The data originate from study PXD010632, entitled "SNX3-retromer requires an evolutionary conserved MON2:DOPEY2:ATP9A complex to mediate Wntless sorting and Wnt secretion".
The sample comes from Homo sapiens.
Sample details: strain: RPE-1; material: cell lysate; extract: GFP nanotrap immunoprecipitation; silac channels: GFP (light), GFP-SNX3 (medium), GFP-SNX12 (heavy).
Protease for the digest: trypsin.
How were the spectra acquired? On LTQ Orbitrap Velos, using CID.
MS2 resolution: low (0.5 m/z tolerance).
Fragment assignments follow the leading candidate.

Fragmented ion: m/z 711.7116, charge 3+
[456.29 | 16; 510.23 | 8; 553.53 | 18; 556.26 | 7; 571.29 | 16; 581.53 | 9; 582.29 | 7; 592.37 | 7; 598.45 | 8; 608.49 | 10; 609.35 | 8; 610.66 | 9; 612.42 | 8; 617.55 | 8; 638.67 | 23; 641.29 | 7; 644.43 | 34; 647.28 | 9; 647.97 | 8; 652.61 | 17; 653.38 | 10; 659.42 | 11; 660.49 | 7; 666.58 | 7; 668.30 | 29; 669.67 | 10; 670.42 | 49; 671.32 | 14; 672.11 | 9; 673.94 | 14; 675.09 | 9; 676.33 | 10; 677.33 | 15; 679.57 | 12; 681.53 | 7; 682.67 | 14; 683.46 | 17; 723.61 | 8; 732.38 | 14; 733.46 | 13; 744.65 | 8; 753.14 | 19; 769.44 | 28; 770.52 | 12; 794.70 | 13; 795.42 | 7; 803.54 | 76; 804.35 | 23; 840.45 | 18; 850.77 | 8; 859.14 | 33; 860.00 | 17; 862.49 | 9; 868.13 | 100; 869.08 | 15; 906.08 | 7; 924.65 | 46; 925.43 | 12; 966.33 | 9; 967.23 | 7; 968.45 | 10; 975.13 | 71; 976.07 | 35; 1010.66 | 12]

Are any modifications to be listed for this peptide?
Yes, it is modified: a heavy SILAC label on R20.

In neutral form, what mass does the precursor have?
2132.113 Da, from (m/z − 1.00728) × 3.

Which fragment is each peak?
y4 456.29, b5-H2O 510.23, y10(2+) 553.53, y5 571.29, y11(2+) 617.55, b12(2+) 647.28, y6 670.42, y6 iso1 671.32, b14(2+) 732.38, y14(2+) 753.14, y7 769.44, y7 iso1 770.52, y15(2+) 803.54, y8 840.45, b17-H2O(2+) or y16-H2O(2+) 859.14, y16(2+) or b17(2+) 868.13, y17(2+) or b18(2+) 924.65, y9 968.45, y18(2+) or b19(2+) 975.13, y19(2+) 1010.66

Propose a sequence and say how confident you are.
LATLETEAAQHQAVVDGLTR(+10.01)
How sure: 0.99
Close rivals: none

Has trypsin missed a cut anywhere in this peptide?
No missed sites.

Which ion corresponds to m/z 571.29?
Identity of m/z 571.29: y5 - the last 5 residues (DGLTR), charge 1+.